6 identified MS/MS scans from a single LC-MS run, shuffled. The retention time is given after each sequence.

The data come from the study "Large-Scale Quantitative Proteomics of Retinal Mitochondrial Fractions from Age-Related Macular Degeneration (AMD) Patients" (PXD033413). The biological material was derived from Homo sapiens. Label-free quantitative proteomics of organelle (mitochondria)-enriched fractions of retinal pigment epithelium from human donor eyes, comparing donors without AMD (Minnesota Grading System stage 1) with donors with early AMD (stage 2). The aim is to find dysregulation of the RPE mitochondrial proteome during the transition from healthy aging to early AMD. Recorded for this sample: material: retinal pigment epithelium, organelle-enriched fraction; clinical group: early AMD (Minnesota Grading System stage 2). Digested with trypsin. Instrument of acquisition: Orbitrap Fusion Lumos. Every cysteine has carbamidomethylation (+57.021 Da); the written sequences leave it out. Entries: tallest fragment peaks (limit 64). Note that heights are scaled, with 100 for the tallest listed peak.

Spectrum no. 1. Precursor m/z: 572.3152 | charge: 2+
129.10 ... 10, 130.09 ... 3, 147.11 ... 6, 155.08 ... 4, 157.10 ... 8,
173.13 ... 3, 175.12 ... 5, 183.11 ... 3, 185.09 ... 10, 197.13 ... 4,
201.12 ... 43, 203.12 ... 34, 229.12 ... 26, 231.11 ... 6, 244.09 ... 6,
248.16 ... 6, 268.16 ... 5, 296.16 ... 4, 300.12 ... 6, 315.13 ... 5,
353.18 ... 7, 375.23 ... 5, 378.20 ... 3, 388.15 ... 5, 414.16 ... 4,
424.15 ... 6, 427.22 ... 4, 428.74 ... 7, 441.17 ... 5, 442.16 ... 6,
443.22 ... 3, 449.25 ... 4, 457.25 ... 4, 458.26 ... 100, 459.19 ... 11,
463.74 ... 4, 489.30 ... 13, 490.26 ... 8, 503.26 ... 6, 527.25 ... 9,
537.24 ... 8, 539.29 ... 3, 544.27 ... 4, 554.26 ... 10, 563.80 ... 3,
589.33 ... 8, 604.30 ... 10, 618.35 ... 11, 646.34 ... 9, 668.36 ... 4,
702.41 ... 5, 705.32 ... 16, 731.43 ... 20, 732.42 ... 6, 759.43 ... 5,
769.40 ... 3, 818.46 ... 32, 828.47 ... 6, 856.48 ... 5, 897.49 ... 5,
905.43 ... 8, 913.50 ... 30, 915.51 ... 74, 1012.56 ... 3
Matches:
#1 VEPSLEGALTK	0.99
Fragment assignments:
129.10 ... 10 = y1-18, 130.09 ... 3 = y1-17, 147.11 ... 6 = y1, 155.08 ... 4 = ?, 157.10 ... 8 = internal-PS-28,
173.13 ... 3 = ?, 175.12 ... 5 = ?, 183.11 ... 3 = ?, 185.09 ... 10 = internal-PS, 197.13 ... 4 = ?,
201.12 ... 43 = a2, 203.12 ... 34 = ?, 229.12 ... 26 = b2, 231.11 ... 6 = ?, 244.09 ... 6 = ?,
248.16 ... 6 = y2, 268.16 ... 5 = ?, 296.16 ... 4 = ?, 300.12 ... 6 = ?, 315.13 ... 5 = ?,
353.18 ... 7 = ?, 375.23 ... 5 = ?, 378.20 ... 3 = ?, 388.15 ... 5 = ?, 414.16 ... 4 = ?,
424.15 ... 6 = ?, 427.22 ... 4 = internal-EPSL, 428.74 ... 7 = ?, 441.17 ... 5 = ?, 442.16 ... 6 = ?,
443.22 ... 3 = ?, 449.25 ... 4 = y9-18^2, 457.25 ... 4 = ?, 458.26 ... 100 = y9^2, 459.19 ... 11 = ?,
463.74 ... 4 = ?, 489.30 ... 13 = y5, 490.26 ... 8 = ?, 503.26 ... 6 = ?, 527.25 ... 9 = ?,
537.24 ... 8 = ?, 539.29 ... 3 = ?, 544.27 ... 4 = ?, 554.26 ... 10 = ?, 563.80 ... 3 = ?,
589.33 ... 8 = ?, 604.30 ... 10 = ?, 618.35 ... 11 = y6, 646.34 ... 9 = ?, 668.36 ... 4 = ?,
702.41 ... 5 = ?, 705.32 ... 16 = ?, 731.43 ... 20 = y7, 732.42 ... 6 = ?, 759.43 ... 5 = ?,
769.40 ... 3 = ?, 818.46 ... 32 = y8, 828.47 ... 6 = ?, 856.48 ... 5 = ?, 897.49 ... 5 = ?,
905.43 ... 8 = ?, 913.50 ... 30 = ?, 915.51 ... 74 = y9, 1012.56 ... 3 = ?
Probably co-isolated: QISNLQQSISDAEQR (3+, m/z 572.95): 175.12: y1, 443.22: b4, 503.26: y4, 705.32: y6, 905.43: y8
Elution time: 55.3 minutes

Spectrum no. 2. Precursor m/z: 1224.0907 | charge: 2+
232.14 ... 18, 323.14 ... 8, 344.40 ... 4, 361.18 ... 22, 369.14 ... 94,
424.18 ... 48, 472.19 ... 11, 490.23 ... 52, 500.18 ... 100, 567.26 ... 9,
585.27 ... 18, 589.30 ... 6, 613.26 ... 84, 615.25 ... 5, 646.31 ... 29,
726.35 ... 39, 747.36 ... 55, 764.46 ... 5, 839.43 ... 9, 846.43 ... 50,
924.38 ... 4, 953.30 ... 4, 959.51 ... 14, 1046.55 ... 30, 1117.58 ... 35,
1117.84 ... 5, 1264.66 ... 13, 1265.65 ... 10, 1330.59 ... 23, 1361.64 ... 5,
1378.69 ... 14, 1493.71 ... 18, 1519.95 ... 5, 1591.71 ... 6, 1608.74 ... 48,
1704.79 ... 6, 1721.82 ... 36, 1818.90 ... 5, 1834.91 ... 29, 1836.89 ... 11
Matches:
#1 [-17.0265]-QAADMILLDDNFASIVTGVEEGR	0.99
Fragment assignments:
232.14 ... 18 = y2, 323.14 ... 8 = ?, 344.40 ... 4 = ?, 361.18 ... 22 = y3, 369.14 ... 94 = b4,
424.18 ... 48 = ?, 472.19 ... 11 = a5, 490.23 ... 52 = y4, 500.18 ... 100 = b5, 567.26 ... 9 = ?,
585.27 ... 18 = a6, 589.30 ... 6 = y5, 613.26 ... 84 = b6, 615.25 ... 5 = ?, 646.31 ... 29 = y6,
726.35 ... 39 = b7, 747.36 ... 55 = y7, 764.46 ... 5 = ?, 839.43 ... 9 = b8, 846.43 ... 50 = y8,
924.38 ... 4 = ?, 953.30 ... 4 = ?, 959.51 ... 14 = y9, 1046.55 ... 30 = y10, 1117.58 ... 35 = y11,
1117.84 ... 5 = ?, 1264.66 ... 13 = y12, 1265.65 ... 10 = ?, 1330.59 ... 23 = b12, 1361.64 ... 5 = ?,
1378.69 ... 14 = y13, 1493.71 ... 18 = y14, 1519.95 ... 5 = ?, 1591.71 ... 6 = y15-17, 1608.74 ... 48 = y15,
1704.79 ... 6 = y16-17, 1721.82 ... 36 = y16, 1818.90 ... 5 = ?, 1834.91 ... 29 = y17, 1836.89 ... 11 = ?
Elution time: 145.8 minutes

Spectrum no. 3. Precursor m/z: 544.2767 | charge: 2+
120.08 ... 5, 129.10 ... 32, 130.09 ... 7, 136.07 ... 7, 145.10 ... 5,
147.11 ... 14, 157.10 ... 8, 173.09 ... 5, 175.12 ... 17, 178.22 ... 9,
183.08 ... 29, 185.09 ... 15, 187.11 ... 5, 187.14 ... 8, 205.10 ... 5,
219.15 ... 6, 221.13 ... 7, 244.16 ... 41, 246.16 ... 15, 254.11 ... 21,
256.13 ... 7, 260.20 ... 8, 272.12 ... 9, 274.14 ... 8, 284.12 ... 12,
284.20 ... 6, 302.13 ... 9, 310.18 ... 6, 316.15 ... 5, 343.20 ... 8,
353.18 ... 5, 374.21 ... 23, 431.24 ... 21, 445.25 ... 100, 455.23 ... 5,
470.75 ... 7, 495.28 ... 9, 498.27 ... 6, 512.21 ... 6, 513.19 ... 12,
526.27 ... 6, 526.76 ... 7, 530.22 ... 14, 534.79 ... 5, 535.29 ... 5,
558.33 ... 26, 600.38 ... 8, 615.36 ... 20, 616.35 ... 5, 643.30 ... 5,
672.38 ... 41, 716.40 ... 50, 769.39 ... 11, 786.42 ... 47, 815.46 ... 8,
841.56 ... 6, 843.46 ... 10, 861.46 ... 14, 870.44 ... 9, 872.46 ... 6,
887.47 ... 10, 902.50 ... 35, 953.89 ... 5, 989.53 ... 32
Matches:
#1 [+42.0106]-SATNNIAQAR	0.99
Fragment assignments:
120.08 ... 5 = ?, 129.10 ... 32 = ?, 130.09 ... 7 = ?, 136.07 ... 7 = ?, 145.10 ... 5 = ?,
147.11 ... 14 = ?, 157.10 ... 8 = ?, 173.09 ... 5 = a2, 175.12 ... 17 = y1, 178.22 ... 9 = ?,
183.08 ... 29 = b2-18, 185.09 ... 15 = ?, 187.11 ... 5 = ?, 187.14 ... 8 = ?, 205.10 ... 5 = ?,
219.15 ... 6 = ?, 221.13 ... 7 = ?, 244.16 ... 41 = ?, 246.16 ... 15 = y2, 254.11 ... 21 = ?,
256.13 ... 7 = ?, 260.20 ... 8 = ?, 272.12 ... 9 = ?, 274.14 ... 8 = a3, 284.12 ... 12 = b3-18,
284.20 ... 6 = ?, 302.13 ... 9 = b3, 310.18 ... 6 = ?, 316.15 ... 5 = ?, 343.20 ... 8 = ?,
353.18 ... 5 = ?, 374.21 ... 23 = y3, 431.24 ... 21 = ?, 445.25 ... 100 = y4, 455.23 ... 5 = ?,
470.75 ... 7 = y9-18^2, 495.28 ... 9 = ?, 498.27 ... 6 = ?, 512.21 ... 6 = b5-18, 513.19 ... 12 = b5-17,
526.27 ... 6 = ?, 526.76 ... 7 = ?, 530.22 ... 14 = b5, 534.79 ... 5 = ?, 535.29 ... 5 = ?,
558.33 ... 26 = y5, 600.38 ... 8 = ?, 615.36 ... 20 = ?, 616.35 ... 5 = ?, 643.30 ... 5 = b6,
672.38 ... 41 = y6, 716.40 ... 50 = ?, 769.39 ... 11 = y7-17, 786.42 ... 47 = y7, 815.46 ... 8 = ?,
841.56 ... 6 = ?, 843.46 ... 10 = ?, 861.46 ... 14 = ?, 870.44 ... 9 = y8-17, 872.46 ... 6 = ?,
887.47 ... 10 = y8, 902.50 ... 35 = ?, 953.89 ... 5 = ?, 989.53 ... 32 = ?
Elution time: 29.9 minutes

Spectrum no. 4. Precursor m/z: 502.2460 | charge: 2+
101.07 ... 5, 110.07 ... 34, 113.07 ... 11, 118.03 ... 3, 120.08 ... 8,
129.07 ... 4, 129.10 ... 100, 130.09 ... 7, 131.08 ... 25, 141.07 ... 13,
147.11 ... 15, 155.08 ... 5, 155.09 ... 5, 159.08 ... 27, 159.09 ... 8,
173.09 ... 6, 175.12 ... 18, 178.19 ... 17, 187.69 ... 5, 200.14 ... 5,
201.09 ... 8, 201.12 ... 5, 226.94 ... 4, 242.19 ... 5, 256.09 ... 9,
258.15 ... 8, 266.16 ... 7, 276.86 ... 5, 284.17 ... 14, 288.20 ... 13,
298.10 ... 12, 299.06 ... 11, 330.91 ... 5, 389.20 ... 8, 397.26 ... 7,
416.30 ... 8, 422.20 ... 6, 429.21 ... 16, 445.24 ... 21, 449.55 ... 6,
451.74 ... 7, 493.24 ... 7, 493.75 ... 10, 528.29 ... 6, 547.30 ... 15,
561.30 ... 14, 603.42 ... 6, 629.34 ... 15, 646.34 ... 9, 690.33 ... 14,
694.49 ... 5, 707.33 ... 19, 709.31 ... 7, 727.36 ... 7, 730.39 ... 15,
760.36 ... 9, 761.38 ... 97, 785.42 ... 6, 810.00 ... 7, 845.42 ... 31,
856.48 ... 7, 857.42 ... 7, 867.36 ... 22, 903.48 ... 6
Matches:
#1 GTDTTMLHK	0.99
Fragment assignments:
101.07 ... 5 = ?, 110.07 ... 34 = Imm-H, 113.07 ... 11 = ?, 118.03 ... 3 = ?, 120.08 ... 8 = ?,
129.07 ... 4 = ?, 129.10 ... 100 = y1-18, 130.09 ... 7 = y1-17, 131.08 ... 25 = a2, 141.07 ... 13 = b2-18,
147.11 ... 15 = y1, 155.08 ... 5 = ?, 155.09 ... 5 = ?, 159.08 ... 27 = b2, 159.09 ... 8 = ?,
173.09 ... 6 = ?, 175.12 ... 18 = ?, 178.19 ... 17 = ?, 187.69 ... 5 = ?, 200.14 ... 5 = ?,
201.09 ... 8 = ?, 201.12 ... 5 = ?, 226.94 ... 4 = ?, 242.19 ... 5 = ?, 256.09 ... 9 = b3-18,
258.15 ... 8 = ?, 266.16 ... 7 = y2-18, 276.86 ... 5 = ?, 284.17 ... 14 = y2, 288.20 ... 13 = ?,
298.10 ... 12 = ?, 299.06 ... 11 = ?, 330.91 ... 5 = ?, 389.20 ... 8 = ?, 397.26 ... 7 = y3,
416.30 ... 8 = ?, 422.20 ... 6 = ?, 429.21 ... 16 = ?, 445.24 ... 21 = ?, 449.55 ... 6 = ?,
451.74 ... 7 = ?, 493.24 ... 7 = parent-18^2, 493.75 ... 10 = ?, 528.29 ... 6 = y4, 547.30 ... 15 = ?,
561.30 ... 14 = ?, 603.42 ... 6 = ?, 629.34 ... 15 = y5, 646.34 ... 9 = ?, 690.33 ... 14 = ?,
694.49 ... 5 = ?, 707.33 ... 19 = ?, 709.31 ... 7 = ?, 727.36 ... 7 = ?, 730.39 ... 15 = y6,
760.36 ... 9 = ?, 761.38 ... 97 = ?, 785.42 ... 6 = ?, 810.00 ... 7 = ?, 845.42 ... 31 = y7,
856.48 ... 7 = ?, 857.42 ... 7 = ?, 867.36 ... 22 = ?, 903.48 ... 6 = ?
Elution time: 23.3 minutes

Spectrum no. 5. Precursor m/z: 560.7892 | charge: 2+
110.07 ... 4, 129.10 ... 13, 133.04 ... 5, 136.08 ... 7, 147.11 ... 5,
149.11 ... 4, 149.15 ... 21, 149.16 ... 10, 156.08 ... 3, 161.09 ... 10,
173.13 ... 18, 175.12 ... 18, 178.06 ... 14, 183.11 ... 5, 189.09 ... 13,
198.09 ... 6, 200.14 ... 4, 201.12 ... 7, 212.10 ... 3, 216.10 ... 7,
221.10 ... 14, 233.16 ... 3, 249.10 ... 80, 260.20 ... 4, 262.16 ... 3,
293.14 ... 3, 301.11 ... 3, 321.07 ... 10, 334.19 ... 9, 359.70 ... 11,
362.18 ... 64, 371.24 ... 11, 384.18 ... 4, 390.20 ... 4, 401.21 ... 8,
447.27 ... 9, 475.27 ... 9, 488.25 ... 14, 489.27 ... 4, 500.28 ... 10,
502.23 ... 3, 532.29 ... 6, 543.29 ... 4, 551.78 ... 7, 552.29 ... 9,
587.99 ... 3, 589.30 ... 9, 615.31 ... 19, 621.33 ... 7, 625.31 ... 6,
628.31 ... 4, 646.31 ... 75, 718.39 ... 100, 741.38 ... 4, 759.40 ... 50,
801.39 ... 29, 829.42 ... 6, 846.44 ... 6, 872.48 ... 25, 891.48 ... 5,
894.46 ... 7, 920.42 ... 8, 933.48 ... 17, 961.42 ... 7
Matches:
#1 [-17.0265]-QHLLGTSPER	0.99
Fragment assignments:
110.07 ... 4 = Imm-H, 129.10 ... 13 = ?, 133.04 ... 5 = ?, 136.08 ... 7 = ?, 147.11 ... 5 = ?,
149.11 ... 4 = ?, 149.15 ... 21 = ?, 149.16 ... 10 = ?, 156.08 ... 3 = ?, 161.09 ... 10 = ?,
173.13 ... 18 = ?, 175.12 ... 18 = y1, 178.06 ... 14 = ?, 183.11 ... 5 = ?, 189.09 ... 13 = ?,
198.09 ... 6 = ?, 200.14 ... 4 = ?, 201.12 ... 7 = ?, 212.10 ... 3 = ?, 216.10 ... 7 = ?,
221.10 ... 14 = a2, 233.16 ... 3 = ?, 249.10 ... 80 = b2, 260.20 ... 4 = ?, 262.16 ... 3 = ?,
293.14 ... 3 = ?, 301.11 ... 3 = ?, 321.07 ... 10 = ?, 334.19 ... 9 = a3, 359.70 ... 11 = ?,
362.18 ... 64 = b3, 371.24 ... 11 = ?, 384.18 ... 4 = y3-17, 390.20 ... 4 = ?, 401.21 ... 8 = y3,
447.27 ... 9 = a4, 475.27 ... 9 = b4, 488.25 ... 14 = y4, 489.27 ... 4 = ?, 500.28 ... 10 = ?,
502.23 ... 3 = ?, 532.29 ... 6 = b5, 543.29 ... 4 = ?, 551.78 ... 7 = parent-18^2, 552.29 ... 9 = ?,
587.99 ... 3 = ?, 589.30 ... 9 = y5, 615.31 ... 19 = ?, 621.33 ... 7 = ?, 625.31 ... 6 = ?,
628.31 ... 4 = y6-18, 646.31 ... 75 = y6, 718.39 ... 100 = ?, 741.38 ... 4 = y7-18, 759.40 ... 50 = y7,
801.39 ... 29 = ?, 829.42 ... 6 = ?, 846.44 ... 6 = ?, 872.48 ... 25 = y8, 891.48 ... 5 = ?,
894.46 ... 7 = ?, 920.42 ... 8 = ?, 933.48 ... 17 = ?, 961.42 ... 7 = ?
Probably co-isolated: TSSQPGFLER (2+, m/z 561.28): 189.09: b2, 621.33: y5, 718.39: y6, 846.44: y7, 933.48: y8
Elution time: 37.4 minutes

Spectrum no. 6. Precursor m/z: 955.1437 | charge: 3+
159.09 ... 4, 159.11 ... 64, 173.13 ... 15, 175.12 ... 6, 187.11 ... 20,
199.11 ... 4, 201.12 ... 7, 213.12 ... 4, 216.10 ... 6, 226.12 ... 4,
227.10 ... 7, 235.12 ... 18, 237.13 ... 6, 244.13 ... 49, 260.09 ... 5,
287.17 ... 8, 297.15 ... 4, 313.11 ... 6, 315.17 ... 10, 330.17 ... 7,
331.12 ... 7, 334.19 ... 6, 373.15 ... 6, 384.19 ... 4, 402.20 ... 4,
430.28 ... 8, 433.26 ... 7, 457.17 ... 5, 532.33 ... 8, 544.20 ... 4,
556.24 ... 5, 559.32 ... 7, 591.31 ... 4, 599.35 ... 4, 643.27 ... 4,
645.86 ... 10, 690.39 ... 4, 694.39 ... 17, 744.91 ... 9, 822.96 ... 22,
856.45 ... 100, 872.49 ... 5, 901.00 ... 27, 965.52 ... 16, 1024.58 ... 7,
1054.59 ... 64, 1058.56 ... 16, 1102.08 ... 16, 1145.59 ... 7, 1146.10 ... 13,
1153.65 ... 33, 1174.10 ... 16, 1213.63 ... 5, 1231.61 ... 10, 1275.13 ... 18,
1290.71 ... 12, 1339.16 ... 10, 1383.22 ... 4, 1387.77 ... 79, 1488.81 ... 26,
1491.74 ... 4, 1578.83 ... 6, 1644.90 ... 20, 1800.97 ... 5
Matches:
#1 SVGASDGSSWEGVGVTPHVVVPAEEALAR	0.99
Fragment assignments:
159.09 ... 4 = Imm-W, 159.11 ... 64 = a2, 173.13 ... 15 = internal-VT-28, 175.12 ... 6 = y1, 187.11 ... 20 = b2,
199.11 ... 4 = internal-TP, 201.12 ... 7 = internal-VT, 213.12 ... 4 = ?, 216.10 ... 6 = internal-GAS, 226.12 ... 4 = b3-18,
227.10 ... 7 = ?, 235.12 ... 18 = internal-PH, 237.13 ... 6 = internal-HV, 244.13 ... 49 = b3, 260.09 ... 5 = internal-SDG,
287.17 ... 8 = a4, 297.15 ... 4 = b4-18, 313.11 ... 6 = ?, 315.17 ... 10 = b4, 330.17 ... 7 = ?,
331.12 ... 7 = internal-GASD, 334.19 ... 6 = internal-PHV, 373.15 ... 6 = internal-WEG, 384.19 ... 4 = b5-18, 402.20 ... 4 = b5,
430.28 ... 8 = y4, 433.26 ... 7 = internal-PHVV, 457.17 ... 5 = ?, 532.33 ... 8 = internal-PHVVV, 544.20 ... 4 = ?,
556.24 ... 5 = b7-18, 559.32 ... 7 = y5, 591.31 ... 4 = ?, 599.35 ... 4 = ?, 643.27 ... 4 = b8-18,
645.86 ... 10 = y12^2, 690.39 ... 4 = ?, 694.39 ... 17 = y13^2, 744.91 ... 9 = y14^2, 822.96 ... 22 = y16^2,
856.45 ... 100 = y8, 872.49 ... 5 = y17^2, 901.00 ... 27 = y18^2, 965.52 ... 16 = y19^2, 1024.58 ... 7 = ?,
1054.59 ... 64 = y10, 1058.56 ... 16 = y20^2, 1102.08 ... 16 = y21^2, 1145.59 ... 7 = y22^2, 1146.10 ... 13 = y22^2 13C,
1153.65 ... 33 = y11, 1174.10 ... 16 = y23^2, 1213.63 ... 5 = ?, 1231.61 ... 10 = y24^2, 1275.13 ... 18 = y25^2,
1290.71 ... 12 = y12, 1339.16 ... 10 = y27^2, 1383.22 ... 4 = ?, 1387.77 ... 79 = y13, 1488.81 ... 26 = y14,
1491.74 ... 4 = ?, 1578.83 ... 6 = ?, 1644.90 ... 20 = y16, 1800.97 ... 5 = ?
Elution time: 103.7 minutes